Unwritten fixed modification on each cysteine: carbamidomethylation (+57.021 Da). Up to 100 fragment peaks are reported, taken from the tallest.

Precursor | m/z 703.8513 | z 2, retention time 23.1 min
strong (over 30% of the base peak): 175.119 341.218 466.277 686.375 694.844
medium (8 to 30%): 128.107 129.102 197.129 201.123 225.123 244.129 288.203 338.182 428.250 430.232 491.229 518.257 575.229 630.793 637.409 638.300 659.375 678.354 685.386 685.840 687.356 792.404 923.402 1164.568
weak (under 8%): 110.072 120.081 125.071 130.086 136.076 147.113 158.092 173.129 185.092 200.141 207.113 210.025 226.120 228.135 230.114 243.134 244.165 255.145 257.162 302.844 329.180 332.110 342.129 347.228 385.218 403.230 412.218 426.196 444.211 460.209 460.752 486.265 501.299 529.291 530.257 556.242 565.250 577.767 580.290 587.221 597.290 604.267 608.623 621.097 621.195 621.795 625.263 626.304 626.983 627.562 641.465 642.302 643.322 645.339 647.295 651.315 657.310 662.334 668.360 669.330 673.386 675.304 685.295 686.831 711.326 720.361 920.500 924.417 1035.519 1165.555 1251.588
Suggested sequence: (ac)-ISEDKNPDYRK
Posterior probability: 90%
Other candidates: none close
Modified residues: acetylation on the N-terminus
Theoretical neutral mass: 1405.6838 Da
Cleavages seen: 8 of 10
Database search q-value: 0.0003
Observed mass: 1405.688 Da
Labelled peaks:
| m/z | ion |
|---|---|
| 147.113 | y1 |
| 466.277 | y3 |
| 678.354 | y5 |
| 792.404 | y6 |
| 920.500 | y7 |
| 460.752 | y7^2 |
| 1035.519 | y8 |
| 518.257 | y8^2 |
| 1164.568 | y9 |
| 1251.588 | y10 |
| 626.304 | y10^2 |
| 243.134 | b2 |
| 630.793 | b10^2 |
| 129.102 | y1-18 |
| 130.086 | y1-17 |
| 225.123 | b2-18 |
| 597.290 | b5-18 |
| 711.326 | b6-18 |
| 923.402 | b8-18 |
| 621.795 | b10-18^2 |
| 128.107 | a1 |
| 694.844 | precursor-18^2 |
| 332.110 | int SED |
| 136.076 | immonium Y |

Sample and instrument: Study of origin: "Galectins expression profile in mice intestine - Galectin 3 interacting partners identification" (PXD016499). Derived from Mus musculus. Sample conditions: strain: C57BL/6; material: jejunum enterocytes. Proteins were cut into peptides with trypsin. Fragmentation type: HCD.